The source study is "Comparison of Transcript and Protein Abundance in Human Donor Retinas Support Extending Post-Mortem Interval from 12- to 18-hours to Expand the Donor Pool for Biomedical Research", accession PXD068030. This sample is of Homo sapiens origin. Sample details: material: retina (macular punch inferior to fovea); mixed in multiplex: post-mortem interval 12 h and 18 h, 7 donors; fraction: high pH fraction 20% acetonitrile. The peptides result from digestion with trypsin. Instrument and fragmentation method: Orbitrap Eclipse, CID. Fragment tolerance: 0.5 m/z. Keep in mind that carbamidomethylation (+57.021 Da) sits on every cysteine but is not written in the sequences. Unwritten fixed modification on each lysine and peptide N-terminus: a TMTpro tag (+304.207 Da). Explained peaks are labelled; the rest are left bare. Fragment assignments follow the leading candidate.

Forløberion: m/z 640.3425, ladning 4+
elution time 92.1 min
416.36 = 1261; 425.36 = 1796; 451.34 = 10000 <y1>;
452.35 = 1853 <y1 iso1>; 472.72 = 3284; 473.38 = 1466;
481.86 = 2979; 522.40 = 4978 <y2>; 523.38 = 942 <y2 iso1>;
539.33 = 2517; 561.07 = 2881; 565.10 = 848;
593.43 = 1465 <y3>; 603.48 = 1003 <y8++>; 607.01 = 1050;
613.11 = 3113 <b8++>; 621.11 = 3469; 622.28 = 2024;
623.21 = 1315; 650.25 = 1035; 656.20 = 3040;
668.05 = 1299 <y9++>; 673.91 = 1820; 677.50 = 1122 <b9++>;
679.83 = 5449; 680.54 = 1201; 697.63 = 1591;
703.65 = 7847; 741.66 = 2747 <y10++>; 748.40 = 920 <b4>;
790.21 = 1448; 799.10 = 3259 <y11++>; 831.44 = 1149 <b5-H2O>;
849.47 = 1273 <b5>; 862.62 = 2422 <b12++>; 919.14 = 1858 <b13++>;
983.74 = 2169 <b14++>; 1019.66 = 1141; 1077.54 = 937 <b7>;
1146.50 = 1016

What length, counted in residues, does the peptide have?
Number of residues: 17.

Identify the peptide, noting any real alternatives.
QADETLDFEEQILEAAK (near certain, 99%)

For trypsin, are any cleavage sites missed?
None were missed.

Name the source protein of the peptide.
Talin-2 (TLN2, Q9Y4G6), residues 2335 to 2351.

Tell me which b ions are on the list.
b4, b5, b7, b8, b9, b12, b13 and b14.

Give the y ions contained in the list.
y1, y2, y3, y8, y9, y10 and y11.